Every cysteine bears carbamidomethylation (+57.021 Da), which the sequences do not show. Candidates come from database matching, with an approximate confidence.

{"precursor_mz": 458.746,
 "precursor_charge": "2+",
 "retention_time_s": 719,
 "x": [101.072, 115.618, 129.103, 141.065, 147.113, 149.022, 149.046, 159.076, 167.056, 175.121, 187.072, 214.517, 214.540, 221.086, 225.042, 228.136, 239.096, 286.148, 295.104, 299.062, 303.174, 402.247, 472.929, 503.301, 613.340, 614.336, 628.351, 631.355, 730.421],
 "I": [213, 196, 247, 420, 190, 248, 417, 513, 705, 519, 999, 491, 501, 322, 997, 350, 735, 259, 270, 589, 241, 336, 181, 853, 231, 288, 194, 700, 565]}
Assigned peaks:
- Imm-Q, 101.072
- a2+, 159.076
- y1+, 175.121
- b2+, 187.072
- internal-VQ, 228.136
- y2-NH3+, 286.148
- y2+, 303.174
- y3+, 402.247
- y4+, 503.301
- y5-H2O+, 613.340
- y5-NH3+, 614.336
- y5+, 631.355
- y6+, 730.421
ID: GEVQTVQR - almost certain
Molecular formula: C37H65N13O14; Monoisotopic mass: 915.4774 Da; Matched intensity: 48%; Backbone bonds with an ion: 6 of 7; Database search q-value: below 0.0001; Protein: Chaperone protein DnaJ 2 (dnaJ2, P9WNV7); Order taken from the database: G1-E2

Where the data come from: The sample was sourced from Mycobacterium tuberculosis. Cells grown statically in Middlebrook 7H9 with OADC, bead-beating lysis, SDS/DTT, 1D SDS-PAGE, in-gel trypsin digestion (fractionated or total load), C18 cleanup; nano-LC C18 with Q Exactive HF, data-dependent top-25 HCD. Proteolysis: trypsin.